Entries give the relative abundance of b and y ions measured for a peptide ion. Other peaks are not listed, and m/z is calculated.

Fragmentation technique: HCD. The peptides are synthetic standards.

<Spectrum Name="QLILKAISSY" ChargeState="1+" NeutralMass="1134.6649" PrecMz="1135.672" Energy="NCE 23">
<mass_to_charge>242.15 355.23 468.32 540.27 596.41 667.45 668.36 780.53 781.45 867.57 894.53 954.60 1007.61</mass_to_charge>
<intensity>3.16 11.18 14.28 0.45 17.18 44.04 18.07 100.00 15.04 38.13 5.24 42.60 0.48</intensity>
<assignment>"b2" "b3" "b4" "y5" "b5" "b6" "y6" "b7" "y7" "b8" "y8" "b9" "y9"</assignment>
</Spectrum>

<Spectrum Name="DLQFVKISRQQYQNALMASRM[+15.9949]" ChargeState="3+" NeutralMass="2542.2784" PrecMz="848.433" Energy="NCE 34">
<mass_to_charge>166.05 229.12 322.15 357.18 409.19 480.22 504.25 544.32 603.31 608.35 611.26 672.38 753.91 795.39 806.89 817.94 844.49 850.40 874.96 906.95 909.43 910.48 967.02 970.99 1020.53 1032.54 1037.49 1094.06 1158.09 1200.55</mass_to_charge>
<intensity>6.73 49.39 2.03 100.00 3.62 9.81 43.77 1.64 10.65 1.86 15.75 3.71 3.94 8.34 3.42 5.83 7.10 27.03 50.15 36.94 11.62 8.70 4.20 49.39 36.43 3.51 5.03 26.34 6.77 2.78</intensity>
<assignment>"y1" "b2" "y2" "b3" "y3" "y4" "b4" "b9++" "b5" "b10++" "y5" "b11++" "b12++" "y7" "y13++" "b13++" "b7" "y14++" "b14++" "y15++" "y8" "b15++" "b16++" "y16++" "y17++" "b17++" "y9" "y18++" "y19++" "y10"</assignment>
</Spectrum>

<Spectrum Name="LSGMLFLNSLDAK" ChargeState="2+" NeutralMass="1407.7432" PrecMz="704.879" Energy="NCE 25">
<mass_to_charge>147.11 201.12 218.15 258.14 333.18 389.19 446.26 502.27 510.79 533.29 576.31 604.82 647.34 648.34 649.34 760.42 762.42 876.46 907.49 963.50 1020.57 1076.58 1151.61 1191.61 1208.63 1262.64 1295.67</mass_to_charge>
<intensity>3.85 13.38 9.55 12.84 8.54 32.71 3.66 19.06 3.30 8.28 2.51 5.47 32.79 13.44 14.72 52.64 5.30 2.06 100.00 1.46 60.60 1.05 6.23 4.57 25.95 1.13 10.94</intensity>
<assignment>"y1" "b2" "y2" "b3" "y3" "b4" "y4" "b5" "y9++" "y5" "y10++" "y11++" "y6" "y12++" "b6" "y7" "b7" "b8" "y8" "b9" "y9" "b10" "y10" "b11" "y11" "b12" "y12"</assignment>
</Spectrum>

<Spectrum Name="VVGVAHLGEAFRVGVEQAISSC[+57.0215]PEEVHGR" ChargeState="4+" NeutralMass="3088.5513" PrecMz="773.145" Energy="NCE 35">
<mass_to_charge>175.12 185.10 199.14 232.14 256.17 355.23 369.20 412.21 426.27 468.27 492.22 535.74 563.33 583.65 597.31 607.33 618.85 674.04 676.41 696.89 726.35 746.43 805.39 810.95 823.41 862.48 874.98 910.49 945.47 964.48 967.04 983.44 1010.55 1070.47 1157.50 1207.58 1264.12 1270.58</mass_to_charge>
<intensity>13.66 2.10 13.57 13.02 15.88 5.59 17.71 39.50 3.54 19.52 10.06 1.59 12.16 3.73 20.58 2.48 2.06 3.53 11.98 3.60 14.53 6.11 3.91 22.89 100.00 4.79 36.21 49.51 2.89 3.00 10.84 13.06 3.20 14.11 26.17 5.47 3.27 4.78</intensity>
<assignment>"y1" "y3++" "b2" "y2" "b3" "b4" "y3" "y7++" "b5" "y4" "y8++" "y9++" "b6" "b17+++" "y5" "b18+++" "b12++" "b20+++" "b7" "b14++" "y6" "b15++" "y22+++" "b16++" "y7" "b9" "b17++" "b18++" "y26+++" "y27+++" "b19++" "y8" "b20++" "y9" "y10" "y22++" "y23++" "y11"</assignment>
</Spectrum>

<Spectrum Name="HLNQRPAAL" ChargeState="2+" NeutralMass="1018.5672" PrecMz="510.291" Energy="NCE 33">
<mass_to_charge>132.10 203.14 251.15 325.18 365.19 371.23 409.23 444.74 527.33 649.35 655.39 769.43 882.52</mass_to_charge>
<intensity>3.69 2.82 43.87 1.37 3.03 7.60 4.25 5.88 4.44 2.84 14.07 100.00 69.24</intensity>
<assignment>"y1" "y2" "b2" "b5++" "b3" "y4" "b7++" "b8++" "y5" "b5" "y6" "y7" "y8"</assignment>
</Spectrum>

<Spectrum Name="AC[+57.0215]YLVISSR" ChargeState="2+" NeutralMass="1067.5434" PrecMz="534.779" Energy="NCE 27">
<mass_to_charge>175.12 232.08 262.15 281.17 349.18 395.14 419.25 462.27 499.26 508.22 561.34 607.29 674.42 720.37 837.48 997.51</mass_to_charge>
<intensity>2.66 57.67 3.57 0.35 18.80 33.81 1.04 47.61 6.76 13.61 61.38 7.93 53.61 2.93 100.00 0.59</intensity>
<assignment>"y1" "b2" "y2" "y5++" "y3" "b3" "y7++" "y4" "y8++" "b4" "y5" "b5" "y6" "b6" "y7" "y8"</assignment>
</Spectrum>

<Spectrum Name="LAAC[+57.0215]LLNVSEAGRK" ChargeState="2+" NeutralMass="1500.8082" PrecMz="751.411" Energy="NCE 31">
<mass_to_charge>147.11 185.13 256.17 303.21 360.24 416.20 431.27 487.27 529.28 543.82 560.32 623.83 642.36 647.35 659.35 694.87 746.42 756.41 855.48 860.46 973.54 1086.63 1246.66 1317.69 1388.73</mass_to_charge>
<intensity>8.29 33.50 13.64 2.30 10.54 29.86 17.80 2.63 24.98 6.57 9.88 29.30 7.87 71.53 52.25 26.46 33.15 5.34 7.87 100.00 80.57 42.41 21.69 20.62 2.08</intensity>
<assignment>"y1" "b2" "b3" "y2" "y3" "b4" "y4" "y9++" "b5" "y10++" "y5" "y11++" "b6" "y6" "y12++" "y13++" "y7" "b7" "b8" "y8" "y9" "y10" "y11" "y12" "y13"</assignment>
</Spectrum>

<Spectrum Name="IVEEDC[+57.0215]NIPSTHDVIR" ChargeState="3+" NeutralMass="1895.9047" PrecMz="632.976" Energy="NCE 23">
<mass_to_charge>175.12 213.16 288.20 320.18 342.20 387.27 414.22 462.75 471.24 502.30 519.29 576.31 586.27 639.36 656.33 713.84 740.40 746.30 778.36 827.44 842.88 860.35 892.42 924.49 973.43 1037.57 1151.62</mass_to_charge>
<intensity>0.97 24.18 0.52 0.36 3.08 0.75 0.56 16.11 1.54 0.63 1.21 1.30 0.84 0.68 5.09 9.23 0.66 0.35 17.04 0.67 100.00 2.81 16.67 16.04 1.77 0.44 0.27</intensity>
<assignment>"y1" "b2" "y2" "y5++" "b3" "y3" "y7++" "y8++" "b4" "y4" "y9++" "y10++" "b5" "y5" "y11++" "y12++" "y6" "b6" "y13++" "y7" "y14++" "b7" "y15++" "y8" "b8" "y9" "y10"</assignment>
</Spectrum>

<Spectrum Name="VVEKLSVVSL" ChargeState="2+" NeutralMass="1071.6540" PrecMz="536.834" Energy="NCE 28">
<mass_to_charge>132.10 199.14 219.13 318.20 328.19 378.24 417.27 427.77 456.28 471.29 487.30 504.30 569.37 617.39 656.40 745.48 755.47 854.53 874.52 941.57 973.59</mass_to_charge>
<intensity>24.21 17.90 100.00 5.04 2.31 1.96 0.52 2.15 3.41 4.75 0.75 0.53 6.84 0.42 17.43 3.22 24.39 24.57 20.41 6.04 3.51</intensity>
<assignment>"y1" "b2" "y2" "y3" "b3" "b7++" "y4" "b8++" "b4" "b9++" "y9++" "y5" "b5" "y6" "b6" "y7" "b7" "b8" "y8" "b9" "y9"</assignment>
</Spectrum>